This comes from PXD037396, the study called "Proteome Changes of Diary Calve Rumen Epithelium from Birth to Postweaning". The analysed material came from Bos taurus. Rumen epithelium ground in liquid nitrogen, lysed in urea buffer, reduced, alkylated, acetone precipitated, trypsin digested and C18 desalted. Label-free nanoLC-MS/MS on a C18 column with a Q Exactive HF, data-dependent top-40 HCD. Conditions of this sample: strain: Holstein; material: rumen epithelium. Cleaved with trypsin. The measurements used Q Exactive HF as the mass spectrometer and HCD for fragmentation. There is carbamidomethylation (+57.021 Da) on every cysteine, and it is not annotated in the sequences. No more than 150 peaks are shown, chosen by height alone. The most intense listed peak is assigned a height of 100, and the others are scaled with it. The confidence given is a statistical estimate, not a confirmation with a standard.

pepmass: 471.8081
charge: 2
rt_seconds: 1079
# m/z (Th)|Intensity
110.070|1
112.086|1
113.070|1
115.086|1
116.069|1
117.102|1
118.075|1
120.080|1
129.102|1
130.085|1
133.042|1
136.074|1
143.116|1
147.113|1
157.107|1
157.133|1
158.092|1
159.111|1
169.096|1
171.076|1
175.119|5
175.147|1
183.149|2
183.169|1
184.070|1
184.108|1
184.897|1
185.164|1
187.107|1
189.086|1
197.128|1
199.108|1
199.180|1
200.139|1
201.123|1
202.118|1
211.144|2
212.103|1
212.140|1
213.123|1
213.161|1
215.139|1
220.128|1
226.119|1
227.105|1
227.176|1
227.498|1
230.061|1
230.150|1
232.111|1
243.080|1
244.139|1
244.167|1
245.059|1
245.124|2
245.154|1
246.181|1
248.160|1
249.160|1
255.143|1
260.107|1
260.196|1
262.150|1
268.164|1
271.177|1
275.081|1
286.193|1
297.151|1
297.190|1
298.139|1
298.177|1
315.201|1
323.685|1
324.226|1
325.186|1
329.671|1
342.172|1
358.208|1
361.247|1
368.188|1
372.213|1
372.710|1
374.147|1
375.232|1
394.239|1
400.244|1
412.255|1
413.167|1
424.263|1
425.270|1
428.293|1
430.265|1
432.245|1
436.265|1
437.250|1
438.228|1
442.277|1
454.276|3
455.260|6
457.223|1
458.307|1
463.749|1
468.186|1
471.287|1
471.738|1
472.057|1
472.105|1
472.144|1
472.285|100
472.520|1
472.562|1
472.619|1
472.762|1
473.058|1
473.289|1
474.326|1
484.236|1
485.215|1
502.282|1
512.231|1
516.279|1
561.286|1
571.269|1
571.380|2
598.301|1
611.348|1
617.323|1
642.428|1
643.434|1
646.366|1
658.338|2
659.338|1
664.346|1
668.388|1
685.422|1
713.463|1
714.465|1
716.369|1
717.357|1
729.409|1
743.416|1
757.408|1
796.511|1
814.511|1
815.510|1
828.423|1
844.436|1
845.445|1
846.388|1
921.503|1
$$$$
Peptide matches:
1) KTAALVALR (90%)
Mods: none
Intensity explained: 6%
Stretches of unproven order: A4-L5, V6-L8
Explained peaks: 112.09 is imm(R-NH3); 157.11 is y1-H2O; 158.09 is y1-NH3; 175.12 is y1; 212.14 is b2-H2O; 213.12 is b2-NH3; 230.15 is b2; 271.18 is y2-NH3; 458.31 is y4; 642.43 is y6; 643.43 is y6 M+1; 713.46 is y7; 714.47 is y7 M+1; 814.51 is y8; 815.51 is y8 M+1
Further peaks fit a co-eluting peptide: VCNPIITK/2 at m/z 472.76, with 147.11 is y1; 248.16 is y2; 260.11 is b2; 374.15 is b3; 474.33 is y4; 571.38 is y5; 685.42 is y6